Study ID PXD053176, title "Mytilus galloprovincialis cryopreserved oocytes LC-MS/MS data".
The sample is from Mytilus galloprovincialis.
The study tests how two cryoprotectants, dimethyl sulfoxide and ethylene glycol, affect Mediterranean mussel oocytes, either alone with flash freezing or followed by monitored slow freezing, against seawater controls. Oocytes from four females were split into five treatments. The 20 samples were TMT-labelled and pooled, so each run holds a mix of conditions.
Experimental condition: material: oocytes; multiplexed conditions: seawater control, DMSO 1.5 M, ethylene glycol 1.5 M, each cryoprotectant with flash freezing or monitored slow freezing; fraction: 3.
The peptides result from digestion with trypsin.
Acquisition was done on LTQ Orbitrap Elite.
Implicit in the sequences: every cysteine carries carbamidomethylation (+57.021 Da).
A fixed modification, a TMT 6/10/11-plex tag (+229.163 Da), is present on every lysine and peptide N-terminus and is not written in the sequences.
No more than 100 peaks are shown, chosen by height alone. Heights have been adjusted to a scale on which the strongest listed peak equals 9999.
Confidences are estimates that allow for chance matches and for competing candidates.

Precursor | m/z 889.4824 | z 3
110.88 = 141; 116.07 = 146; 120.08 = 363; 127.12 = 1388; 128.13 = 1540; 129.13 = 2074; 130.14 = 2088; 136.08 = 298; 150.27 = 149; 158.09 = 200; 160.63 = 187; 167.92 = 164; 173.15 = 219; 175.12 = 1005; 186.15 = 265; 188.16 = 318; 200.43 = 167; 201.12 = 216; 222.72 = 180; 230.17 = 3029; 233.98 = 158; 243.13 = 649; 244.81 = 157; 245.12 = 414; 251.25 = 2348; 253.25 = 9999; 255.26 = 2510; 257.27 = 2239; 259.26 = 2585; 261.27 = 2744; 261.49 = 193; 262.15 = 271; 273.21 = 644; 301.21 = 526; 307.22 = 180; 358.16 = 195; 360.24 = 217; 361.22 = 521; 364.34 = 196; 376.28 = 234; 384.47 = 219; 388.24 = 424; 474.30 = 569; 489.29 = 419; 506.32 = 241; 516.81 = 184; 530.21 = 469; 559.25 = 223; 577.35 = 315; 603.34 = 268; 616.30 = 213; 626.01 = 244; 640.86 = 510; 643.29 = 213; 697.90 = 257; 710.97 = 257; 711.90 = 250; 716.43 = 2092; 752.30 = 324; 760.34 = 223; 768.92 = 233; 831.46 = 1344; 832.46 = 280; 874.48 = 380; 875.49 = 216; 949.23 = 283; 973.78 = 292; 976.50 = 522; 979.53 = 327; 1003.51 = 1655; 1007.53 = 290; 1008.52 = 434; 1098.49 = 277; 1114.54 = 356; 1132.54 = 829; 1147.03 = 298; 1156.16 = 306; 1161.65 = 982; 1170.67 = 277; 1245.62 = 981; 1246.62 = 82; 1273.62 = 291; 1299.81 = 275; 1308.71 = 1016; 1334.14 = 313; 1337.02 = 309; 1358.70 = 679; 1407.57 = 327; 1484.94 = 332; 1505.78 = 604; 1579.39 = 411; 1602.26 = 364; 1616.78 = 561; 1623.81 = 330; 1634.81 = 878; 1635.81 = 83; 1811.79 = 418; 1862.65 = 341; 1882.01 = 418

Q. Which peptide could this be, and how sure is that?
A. ASTAKDEFLLEGN[+0.9840]DIELVSR
How sure: 98%

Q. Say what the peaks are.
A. 175.12 = y1, 262.15 = y2, 361.22 = y3, 474.30 = y4, 603.34 = y5, 716.43 = y6, 831.46 = y7, 1003.51 = y9, 1132.54 = y10, 1245.62 = y11, 1358.70 = y12, 1505.78 = y13, 1634.81 = y14, 301.21 = b1, 388.24 = b2, 489.29 = b3, 516.81 = b6++, 1161.65 = b7, 1308.71 = b8, 158.09 = y1-NH3, 245.12 = y2-NH3, 1114.54 = y10-H2O, 273.21 = a1, 360.24 = a2, 358.16 = internal DIE, 120.08 = immonium F, 230.17 = cleaved tag, 127.12 = tag reporter, 128.13 = tag reporter, 129.13 = tag reporter, 130.14 = tag reporter, 832.46 = y7 iso1, 1246.62 = y11 iso1, 1635.81 = y14 iso1

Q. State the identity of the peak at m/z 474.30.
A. It is y4 at m/z 474.30: the last 4 residues (LVSR), charge 1+.

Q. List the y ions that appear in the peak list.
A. y1, y2, y3, y4, y5, y6, y7, y9, y10, y11, y12, y13 and y14.

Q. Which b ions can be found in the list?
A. b1, b2, b3, b6, b7 and b8.

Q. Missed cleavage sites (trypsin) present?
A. missed=1; after K5.